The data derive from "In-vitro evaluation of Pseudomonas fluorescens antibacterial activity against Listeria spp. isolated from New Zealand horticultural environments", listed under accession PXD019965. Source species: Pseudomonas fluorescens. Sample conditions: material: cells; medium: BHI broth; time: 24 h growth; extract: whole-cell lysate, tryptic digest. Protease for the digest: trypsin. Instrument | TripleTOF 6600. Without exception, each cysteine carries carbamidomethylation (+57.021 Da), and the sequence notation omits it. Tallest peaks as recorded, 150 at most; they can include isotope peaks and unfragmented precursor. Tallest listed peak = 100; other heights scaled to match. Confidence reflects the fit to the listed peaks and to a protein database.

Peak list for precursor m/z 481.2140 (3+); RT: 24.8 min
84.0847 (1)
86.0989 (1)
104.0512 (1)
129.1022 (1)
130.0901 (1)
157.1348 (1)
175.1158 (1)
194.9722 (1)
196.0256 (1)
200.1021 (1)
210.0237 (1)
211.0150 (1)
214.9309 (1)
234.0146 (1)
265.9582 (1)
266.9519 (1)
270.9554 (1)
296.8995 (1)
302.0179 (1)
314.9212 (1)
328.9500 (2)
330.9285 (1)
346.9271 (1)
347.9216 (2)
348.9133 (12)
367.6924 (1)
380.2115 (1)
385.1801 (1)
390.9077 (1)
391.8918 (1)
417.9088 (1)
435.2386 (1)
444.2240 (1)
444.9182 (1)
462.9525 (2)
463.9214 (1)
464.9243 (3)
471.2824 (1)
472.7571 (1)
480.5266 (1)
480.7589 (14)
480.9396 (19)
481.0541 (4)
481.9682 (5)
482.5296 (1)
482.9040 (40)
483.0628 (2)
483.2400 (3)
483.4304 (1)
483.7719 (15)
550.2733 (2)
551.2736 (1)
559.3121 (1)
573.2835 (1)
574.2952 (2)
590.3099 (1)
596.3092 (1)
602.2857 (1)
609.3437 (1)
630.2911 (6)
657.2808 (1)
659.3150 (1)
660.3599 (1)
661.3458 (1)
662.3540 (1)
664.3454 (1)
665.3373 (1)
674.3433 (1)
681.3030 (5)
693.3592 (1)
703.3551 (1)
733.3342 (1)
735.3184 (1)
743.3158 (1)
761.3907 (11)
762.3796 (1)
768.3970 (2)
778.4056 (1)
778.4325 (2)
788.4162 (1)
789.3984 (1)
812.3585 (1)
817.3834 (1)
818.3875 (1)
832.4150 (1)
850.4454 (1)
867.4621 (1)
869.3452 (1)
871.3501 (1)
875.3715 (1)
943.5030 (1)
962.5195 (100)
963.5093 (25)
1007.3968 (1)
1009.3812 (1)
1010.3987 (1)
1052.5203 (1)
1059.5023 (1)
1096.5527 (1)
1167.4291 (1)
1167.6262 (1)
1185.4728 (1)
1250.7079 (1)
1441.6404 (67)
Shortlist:
- ERTGEGMMDCKK [0.90]
Formula: C55H96N18O21S3
Theoretical neutral mass: 1440.6160 Da
Precursor mass error: +2.9 ppm
Bonds covered: 6 of 11
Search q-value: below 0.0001
Protein match: Elongation factor Ts (tsf, Q3KHB1)
Organism: Pseudomonas fluorescens
Precursor neutral mass: 1440.620 Da
Order not shown by the fragments: E1-G4, E5-G6
Peaks accounted for:
- 104.0512: immonium M
- 129.1022: y1-H2O
- 435.2386: y3
- 444.2240: b4
- 550.2733: y4
- 551.2736: y4 iso1
- 602.2857: a6
- 630.2911: b6
- 681.3030: y5
- 743.3158: b7-H2O
- 812.3585: y6
- 1007.3968: b9
- 1167.4291: b10